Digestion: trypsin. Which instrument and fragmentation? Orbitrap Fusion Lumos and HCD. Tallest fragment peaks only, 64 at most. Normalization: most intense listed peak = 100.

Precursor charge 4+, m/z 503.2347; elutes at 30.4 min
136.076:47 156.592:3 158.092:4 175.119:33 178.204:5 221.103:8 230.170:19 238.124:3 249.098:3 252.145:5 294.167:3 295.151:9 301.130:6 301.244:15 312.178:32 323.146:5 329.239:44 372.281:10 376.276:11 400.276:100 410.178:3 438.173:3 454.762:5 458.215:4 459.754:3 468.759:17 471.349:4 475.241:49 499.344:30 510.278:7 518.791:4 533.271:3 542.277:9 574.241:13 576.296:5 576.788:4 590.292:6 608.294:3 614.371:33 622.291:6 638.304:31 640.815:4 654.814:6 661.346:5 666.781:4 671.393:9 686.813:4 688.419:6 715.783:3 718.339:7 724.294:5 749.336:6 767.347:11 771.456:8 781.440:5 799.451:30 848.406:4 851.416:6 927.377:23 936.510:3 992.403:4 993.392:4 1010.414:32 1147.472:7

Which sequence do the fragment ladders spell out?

Neutral precursor mass: 2008.910 Da, from m/z 503.2347 at charge 4+.

Reading the y ions from the C-terminus, with water plus a proton (19.018) as the start:
y1 175.119: +156.101 = R
y2 312.178: +137.059 = H
y3 475.241: +163.063 = Y
y4 638.304: +163.063 = Y
y5 767.347: +129.043 = E
y6 927.377: +160.030 = C(+57.02)
Subtract the last y ion from the whole peptide (MH+): 1082.54 = a gap (residues unknown)

b ladder, starting at 1.007 for a proton, read from the N-terminus:
b1 329.239: +328.232 = V with the terminal +229.16
b2 400.276: +71.037 = A
b3 499.344: +99.068 = V
b4 614.371: +115.027 = tentatively D
b5 671.393: +57.022 = G
b6 799.451: +128.058 = Q
b7 936.510: +137.059 = H

Between the cleavages of b 936.510 and y 927.377, by the precursor mass: 147.04 = M(+15.99)

These steps get as far as [TMT6plex]-VAV<gap 115.027>GQHM[Oxidation]C[Carbamidomethyl]EYYHR, leaving the gaps open.

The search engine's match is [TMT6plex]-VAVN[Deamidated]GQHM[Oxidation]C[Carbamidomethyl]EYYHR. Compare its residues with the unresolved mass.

N[Deamidated] accounts for the 115.027 gap (calc. 115.027).
Peptide mass: 2008.909 Da (calculated).

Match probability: 99%
Peak labels: Y immonium at 136.076, y_2++ at 156.592, y_1-NH3 at 158.092, y_1 at 175.119, cleaved tag at 230.170, y_3++ at 238.124, y_2-H2O at 294.167, y_2-NH3 at 295.151, int(YH) at 301.130, a_1 at 301.244, y_2 at 312.178, int(GQH) at 323.146, b_1 at 329.239, a_2 at 372.281, b_2 at 400.276, int(N[Deamidated]GQH) at 438.173, y_3-NH3 at 458.215, b_7-H2O++ at 459.754, b_7++ at 468.759, a_3 at 471.349, y_3 at 475.241, b_3 at 499.344, b_8-H2O++ at 533.271, b_8++ at 542.277, b_4 at 614.371, b_9++ at 622.291, y_4 at 638.304, b_5 at 671.393, b_10++ at 686.813, y_5-H2O at 749.336, y_5 at 767.347, a_6 at 771.456, b_6-H2O at 781.440, b_6 at 799.451, y_6 at 927.377, b_7 at 936.510, y_7-CH4SO at 1010.414, y_8-CH4SO at 1147.472